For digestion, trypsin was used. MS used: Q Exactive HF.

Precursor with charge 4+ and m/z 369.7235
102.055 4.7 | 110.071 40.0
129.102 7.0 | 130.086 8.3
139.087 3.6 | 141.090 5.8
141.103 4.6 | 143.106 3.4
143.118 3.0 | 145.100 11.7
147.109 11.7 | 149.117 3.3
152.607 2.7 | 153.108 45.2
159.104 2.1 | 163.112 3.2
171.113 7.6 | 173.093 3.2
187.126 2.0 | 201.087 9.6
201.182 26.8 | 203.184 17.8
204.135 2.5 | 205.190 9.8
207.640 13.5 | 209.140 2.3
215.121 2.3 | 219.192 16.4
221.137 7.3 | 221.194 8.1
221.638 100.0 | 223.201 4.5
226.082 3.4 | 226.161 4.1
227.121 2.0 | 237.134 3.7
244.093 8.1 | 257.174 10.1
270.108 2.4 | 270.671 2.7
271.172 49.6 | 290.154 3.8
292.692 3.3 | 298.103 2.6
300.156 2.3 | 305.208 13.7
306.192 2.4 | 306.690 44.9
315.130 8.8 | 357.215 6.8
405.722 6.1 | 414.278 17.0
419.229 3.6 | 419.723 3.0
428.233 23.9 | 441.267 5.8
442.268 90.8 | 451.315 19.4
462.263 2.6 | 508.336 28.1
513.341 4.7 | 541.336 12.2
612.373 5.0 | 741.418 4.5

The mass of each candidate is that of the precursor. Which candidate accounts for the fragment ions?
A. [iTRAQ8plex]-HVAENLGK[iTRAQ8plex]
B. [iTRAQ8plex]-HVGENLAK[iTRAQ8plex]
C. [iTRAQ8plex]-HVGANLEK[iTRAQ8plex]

A, namely [iTRAQ8plex]-HVAENLGK[iTRAQ8plex]. Matching the b and y ions to the spectrum gives 11 for A, 6 for B and 6 for C.

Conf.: very strong
Peak identities: imm E (102.055) | imm H (110.071) | internal VA-28 (143.118) | internal VA (171.113) | internal AE-28 (173.093) | internal AE (201.087) | b1(2+) (221.638) | internal EN-18 (226.082) | y1(2+) (226.161) | internal EN (244.093) | b2(2+) (271.172) | internal VAE (300.156) | intact tag (305.208) | b3(2+) (306.690) | internal AEN (315.130) | a1 (414.278) | b5-18(2+) (419.229) | b5-17(2+) (419.723) | b5(2+) (428.233) | b1 (442.268) | y1 (451.315) | y2 (508.336) | a2 (513.341) | b2 (541.336) | b3 (612.373) | b4 (741.418)